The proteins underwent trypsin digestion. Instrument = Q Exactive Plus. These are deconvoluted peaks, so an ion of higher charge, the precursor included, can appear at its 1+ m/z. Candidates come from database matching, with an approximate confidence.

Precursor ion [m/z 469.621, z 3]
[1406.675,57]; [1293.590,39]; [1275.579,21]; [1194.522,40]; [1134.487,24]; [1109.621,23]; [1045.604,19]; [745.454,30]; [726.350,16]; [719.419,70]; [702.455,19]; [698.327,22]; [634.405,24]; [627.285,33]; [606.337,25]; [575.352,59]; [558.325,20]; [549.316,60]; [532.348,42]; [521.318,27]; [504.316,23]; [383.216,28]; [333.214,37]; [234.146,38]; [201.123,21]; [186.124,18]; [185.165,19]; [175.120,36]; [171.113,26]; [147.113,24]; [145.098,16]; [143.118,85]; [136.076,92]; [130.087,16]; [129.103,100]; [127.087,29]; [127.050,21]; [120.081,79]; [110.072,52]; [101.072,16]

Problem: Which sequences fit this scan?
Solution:
1. GLGHLALGLAK[+43.0058]VSK (fairly high, 90%)

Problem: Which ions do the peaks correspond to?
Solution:
Imm-H	110.072
y1-H2O+	129.103
y1-NH3+	130.087
a2+	143.118
y1+	147.113
b2+	171.113
y2+	234.146
y3+	333.214
y4+	504.316
a6+	521.318
b6+	549.316
y5-NH3+	558.325
y5+	575.352
b8+	719.419
y7+	745.454

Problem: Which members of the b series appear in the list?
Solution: b2, b6 and b8.